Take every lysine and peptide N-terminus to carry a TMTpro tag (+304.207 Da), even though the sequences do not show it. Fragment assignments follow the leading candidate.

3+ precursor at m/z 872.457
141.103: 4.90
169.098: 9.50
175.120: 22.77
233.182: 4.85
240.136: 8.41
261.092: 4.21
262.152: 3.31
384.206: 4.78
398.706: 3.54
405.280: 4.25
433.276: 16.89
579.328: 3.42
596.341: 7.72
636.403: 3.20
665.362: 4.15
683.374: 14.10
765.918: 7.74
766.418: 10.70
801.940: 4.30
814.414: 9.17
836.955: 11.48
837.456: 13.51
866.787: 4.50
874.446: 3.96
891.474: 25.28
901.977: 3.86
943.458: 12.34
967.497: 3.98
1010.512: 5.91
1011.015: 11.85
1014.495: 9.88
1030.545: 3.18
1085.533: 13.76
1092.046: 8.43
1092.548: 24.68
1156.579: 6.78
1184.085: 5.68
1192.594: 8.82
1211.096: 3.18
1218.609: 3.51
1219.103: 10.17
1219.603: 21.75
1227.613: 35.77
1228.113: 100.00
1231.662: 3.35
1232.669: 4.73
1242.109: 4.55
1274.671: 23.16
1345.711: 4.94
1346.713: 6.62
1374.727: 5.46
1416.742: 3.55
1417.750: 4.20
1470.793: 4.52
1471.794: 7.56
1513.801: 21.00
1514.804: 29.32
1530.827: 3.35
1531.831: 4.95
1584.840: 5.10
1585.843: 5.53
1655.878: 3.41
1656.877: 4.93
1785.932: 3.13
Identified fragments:
y1 +R 175.120
y2 +S 262.152
y5 +GFL 579.328
y8 +PSQ 891.474
y14 1530.827
y14++ 765.918
y16++ +AA 836.955
y19++ +SME 1010.512
y20++ +Y 1092.046
b1 +Q 433.276
b2 +Y 596.341
b3 +S 683.374
b4 +M 814.414
b5 +E 943.458
b6 +A 1014.495
b7 +A 1085.533
y8-NH3 874.446
y9-NH3 1030.545
y11-NH3 1274.671
y12-NH3 1345.711
y13-NH3 1416.742
y14-NH3 1513.801
y15-NH3 1584.840
y16-NH3 1655.878
b3-H2O 665.362
a1 405.280
precursor-NH3+++ 866.787
AAP internal 240.136
y14++ isotope 766.418
y16++ isotope 837.456
y19++ isotope 1011.015
y12-NH3 isotope 1346.713
y13-NH3 isotope 1417.750
y14-NH3 isotope 1514.804
y14 isotope 1531.831
y15-NH3 isotope 1585.843
y16-NH3 isotope 1656.877
Putative peptide: QYSMEAAPAAPFRPSQGFLSR (confidence 99%)
Elemental formula: C111[13C]7H180N30[15N]2O33S
Calculated mass: 2614.3287 Da
From protein: Ras/Rap GTPase-activating protein SynGAP (Syngap1, F6SEU4)
Neutral mass: 2614.349 Da
Residues the ladder does not order: P8-R13, P14-Q16, G17-L19

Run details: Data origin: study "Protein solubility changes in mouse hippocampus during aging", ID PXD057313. The sample was prepared from Mus musculus. Sample details: run type: fraction series; material: hippocampus; fraction: 1. Enzyme: trypsin. Setup: Orbitrap Exploris 480, HCD.